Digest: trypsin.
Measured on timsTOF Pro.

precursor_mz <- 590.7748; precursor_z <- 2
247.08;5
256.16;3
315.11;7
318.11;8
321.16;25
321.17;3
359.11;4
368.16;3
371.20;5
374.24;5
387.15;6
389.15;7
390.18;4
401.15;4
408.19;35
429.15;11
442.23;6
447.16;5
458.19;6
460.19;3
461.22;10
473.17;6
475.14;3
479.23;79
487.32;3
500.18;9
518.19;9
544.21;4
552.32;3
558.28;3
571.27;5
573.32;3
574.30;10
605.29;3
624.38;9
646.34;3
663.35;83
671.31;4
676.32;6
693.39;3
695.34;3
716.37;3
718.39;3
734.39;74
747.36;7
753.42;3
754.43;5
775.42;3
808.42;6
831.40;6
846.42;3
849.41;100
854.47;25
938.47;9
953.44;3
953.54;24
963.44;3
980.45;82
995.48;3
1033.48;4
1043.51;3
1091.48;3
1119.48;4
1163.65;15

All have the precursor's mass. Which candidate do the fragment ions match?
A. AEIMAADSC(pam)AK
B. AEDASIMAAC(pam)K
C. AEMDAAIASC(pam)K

Option C. Matches (b and y ions) = 2 for A, 3 for B and 9 for C.

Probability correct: 0.99
Ion assignments: y8 849.41; y6 663.35; y9 980.45; y4 479.23; y7 734.39; y3 408.19; y2 321.16; b4-18 429.15; y4-18 461.22; y5-18 574.30; b5 518.19; b5-18 500.18; int(MDA) 318.11; int(MDAA) 389.15; y8-18 831.40; int(DAAI) 371.20; int(MD) 247.08; b4 447.16; y3-18 390.18; y7-18 716.37; y9-17 963.44; y10-18 1091.48; int(AAI) 256.16